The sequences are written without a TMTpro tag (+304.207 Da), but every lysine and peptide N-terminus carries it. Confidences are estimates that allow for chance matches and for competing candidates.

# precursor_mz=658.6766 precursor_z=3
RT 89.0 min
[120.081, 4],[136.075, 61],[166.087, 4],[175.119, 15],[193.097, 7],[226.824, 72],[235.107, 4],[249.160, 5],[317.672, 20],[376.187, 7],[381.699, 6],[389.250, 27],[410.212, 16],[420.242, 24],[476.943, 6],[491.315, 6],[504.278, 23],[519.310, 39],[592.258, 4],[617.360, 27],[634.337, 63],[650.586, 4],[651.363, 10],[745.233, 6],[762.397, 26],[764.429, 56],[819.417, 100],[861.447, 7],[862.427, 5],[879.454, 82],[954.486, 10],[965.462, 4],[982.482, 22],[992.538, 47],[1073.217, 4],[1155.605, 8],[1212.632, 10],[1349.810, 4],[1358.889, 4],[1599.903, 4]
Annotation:
ion	m/z
y1 +R	175.119
y3 +TL	389.250
y4 +D	504.278
y5 +L	617.360
y6 +F	764.429
y7 +D	879.454
y8 +L	992.538
y9 +Y	1155.605
y10 +G	1212.632
b1 +D	420.242
b2 +V	519.310
b3 +D	634.337
b4 +Q	762.397
b5 +G	819.417
b6 +Y	982.482
y7-H2O	861.447
y7-NH3	862.427
b6-NH3	965.462
a2	491.315
a6	954.486
internal LDF	376.187
F immonium	120.081
Y immonium	136.075
Call: DVDQGYLDFLDTLR (confidence 99%)
Formula: C82[13C]7H137N19[15N]2O29
Error: +0.7 ppm
Share of listed intensity explained: 79%
Residues the ladder does not order: T12-L13

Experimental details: Proteins were cut into peptides with trypsin. Run on Orbitrap Fusion Lumos.